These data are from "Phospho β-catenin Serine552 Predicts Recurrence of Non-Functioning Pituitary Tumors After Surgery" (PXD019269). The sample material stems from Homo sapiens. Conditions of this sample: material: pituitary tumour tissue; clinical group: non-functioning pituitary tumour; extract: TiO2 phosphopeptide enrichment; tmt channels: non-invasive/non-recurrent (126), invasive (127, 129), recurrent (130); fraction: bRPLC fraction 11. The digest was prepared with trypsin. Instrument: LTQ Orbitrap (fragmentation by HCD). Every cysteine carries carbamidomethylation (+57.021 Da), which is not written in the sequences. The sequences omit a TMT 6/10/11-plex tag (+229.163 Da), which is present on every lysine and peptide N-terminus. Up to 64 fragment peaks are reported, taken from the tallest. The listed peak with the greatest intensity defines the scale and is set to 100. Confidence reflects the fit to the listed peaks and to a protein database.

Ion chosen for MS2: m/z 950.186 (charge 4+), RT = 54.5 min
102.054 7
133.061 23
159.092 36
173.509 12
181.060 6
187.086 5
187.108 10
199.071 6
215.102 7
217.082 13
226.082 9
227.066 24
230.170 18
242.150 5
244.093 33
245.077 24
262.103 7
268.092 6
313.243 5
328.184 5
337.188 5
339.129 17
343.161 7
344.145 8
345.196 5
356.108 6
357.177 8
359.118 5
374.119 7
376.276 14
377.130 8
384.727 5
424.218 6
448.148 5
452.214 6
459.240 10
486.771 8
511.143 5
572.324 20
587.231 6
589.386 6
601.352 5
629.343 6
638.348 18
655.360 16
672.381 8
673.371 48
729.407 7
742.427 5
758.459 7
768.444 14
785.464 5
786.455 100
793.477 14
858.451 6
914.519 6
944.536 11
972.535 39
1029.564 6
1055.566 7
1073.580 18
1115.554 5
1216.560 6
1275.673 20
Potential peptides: {"DNLTLWTSDM[+15.9949]QGDGEEQNKEALQDVEDEN": "good"}
PTMs: oxidation on M10 | Formula: C151[13C]8H247N39[15N]2O64S | Share of listed intensity explained: 67% | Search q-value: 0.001 | From protein: 14-3-3 protein epsilon (YWHAE, P62258) | Position in protein: 226-254 | Taxon: Homo sapiens | Termini: one end was not made by the enzyme
Peak labels: 102.05 = imm. E, 133.06 = y1, 159.09 = imm. W, 187.11 = int. DV-CO, 215.10 = int. DV, 230.17 = tag ion, 242.15 = int. LQ, 244.09 = y2-H2O, 245.08 = y2-NH3, 262.10 = y2, 343.16 = int. QDV, 344.15 = int. DVE, 345.20 = b1, 356.11 = int. EDE-H2O, 357.18 = int. LQD, 359.12 = y3-H2O, 374.12 = int. EDE, 377.13 = y3, 448.15 = int. DM[+15.9949]QG, 459.24 = b2, 572.32 = b3, 587.23 = y5-H2O, 601.35 = int. NKE, 655.36 = b4-H2O, 673.37 = b4, 729.41 = int. EQNK, 758.46 = a5, 768.44 = b5-H2O, 786.46 = b5, 944.54 = a6, 972.54 = b6, 1055.57 = b7-H2O, 1073.58 = b7